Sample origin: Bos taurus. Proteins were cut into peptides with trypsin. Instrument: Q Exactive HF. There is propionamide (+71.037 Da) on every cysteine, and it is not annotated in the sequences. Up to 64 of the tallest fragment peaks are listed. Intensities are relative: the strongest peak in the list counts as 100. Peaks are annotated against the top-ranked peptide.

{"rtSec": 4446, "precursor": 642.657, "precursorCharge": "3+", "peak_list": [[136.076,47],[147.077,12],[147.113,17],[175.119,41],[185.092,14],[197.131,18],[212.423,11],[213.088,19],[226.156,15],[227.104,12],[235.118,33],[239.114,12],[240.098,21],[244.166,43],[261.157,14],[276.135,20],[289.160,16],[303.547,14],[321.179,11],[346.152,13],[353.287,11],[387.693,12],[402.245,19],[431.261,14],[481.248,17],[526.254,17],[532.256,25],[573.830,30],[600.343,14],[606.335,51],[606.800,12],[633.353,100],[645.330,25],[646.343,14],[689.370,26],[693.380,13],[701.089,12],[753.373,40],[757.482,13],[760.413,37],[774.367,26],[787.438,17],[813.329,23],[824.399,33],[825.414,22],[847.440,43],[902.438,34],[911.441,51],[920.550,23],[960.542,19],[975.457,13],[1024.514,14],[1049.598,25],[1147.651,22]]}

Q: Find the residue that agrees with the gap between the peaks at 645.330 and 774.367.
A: A gap of 129.037 fits glutamate (E), residue mass 129.043.

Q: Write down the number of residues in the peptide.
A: Length: 16 residues.

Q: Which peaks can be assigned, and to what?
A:
* 175.119 = y1
* 289.160 = y2
* 402.245 = y3
* 606.335 = y5
* 753.373 = y6
* 824.399 = y7
* 911.441 = y8
* 1024.514 = y9
* 276.135 = b2
* 532.256 = b4
* 645.330 = b5
* 774.367 = b6
* 902.438 = b7
* 689.370 = y6-CH4SO
* 760.413 = y7-CH4SO
* 847.440 = y8-CH4SO

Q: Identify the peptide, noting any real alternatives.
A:
* FQQQLEQLSAM[Oxidation]GFLNR (secure)

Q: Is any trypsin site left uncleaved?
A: There are none.

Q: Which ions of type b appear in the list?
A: b2, b4, b5, b6 and b7.

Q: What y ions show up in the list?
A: y1, y2, y3, y5, y6, y7, y8 and y9.

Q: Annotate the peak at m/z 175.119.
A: m/z 175.119 is y1: the last residue (R), charge 1+.